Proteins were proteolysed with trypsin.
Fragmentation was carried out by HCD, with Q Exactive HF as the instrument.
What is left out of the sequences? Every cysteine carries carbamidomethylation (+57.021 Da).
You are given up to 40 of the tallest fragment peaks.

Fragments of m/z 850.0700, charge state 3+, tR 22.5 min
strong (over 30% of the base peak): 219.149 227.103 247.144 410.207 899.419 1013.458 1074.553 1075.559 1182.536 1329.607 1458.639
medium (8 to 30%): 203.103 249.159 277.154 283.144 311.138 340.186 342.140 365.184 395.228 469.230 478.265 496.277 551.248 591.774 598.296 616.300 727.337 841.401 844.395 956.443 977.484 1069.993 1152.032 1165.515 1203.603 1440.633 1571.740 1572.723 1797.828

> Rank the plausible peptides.
#1 VFYLGGNPEIEFPETQEKQHEG, 99%

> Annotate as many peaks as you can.
342.140 (y3 +HEG); 598.296 (y5 +KQ); 727.337 (y6 +E); 956.443 (y8 +TQ); 1182.536 (y10 +PE); 591.774 (y10++); 1329.607 (y11 +F); 1458.639 (y12 +E); 1571.740 (y13 +I); 1797.828 (y15 +PE); 899.419 (y15++); 1013.458 (y18++ +GGN); 1069.993 (y19++ +L); 247.144 (b2 +VF); 410.207 (b3 +Y); 977.484 (b9); 1165.515 (y10-NH3); 1440.633 (y12-H2O); 219.149 (a2); 844.395 (parent-NH3+++); 227.103 (PE internal); 249.159 (YL-CO internal); 277.154 (YL internal); 283.144 (FY-CO internal); 311.138 (FY internal); 340.186 (PEI internal); 469.230 (PEIE internal); 616.300 (PEIEF internal)

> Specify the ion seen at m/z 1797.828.
It is y15 at m/z 1797.828: the last 15 residues (PEIEFPETQEKQHEG), charge 1+.

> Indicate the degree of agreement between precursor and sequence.
The theoretical value, m/z 850.0712, yields a relative error of -1.4 ppm.

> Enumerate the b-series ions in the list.
b2, b3 and b9.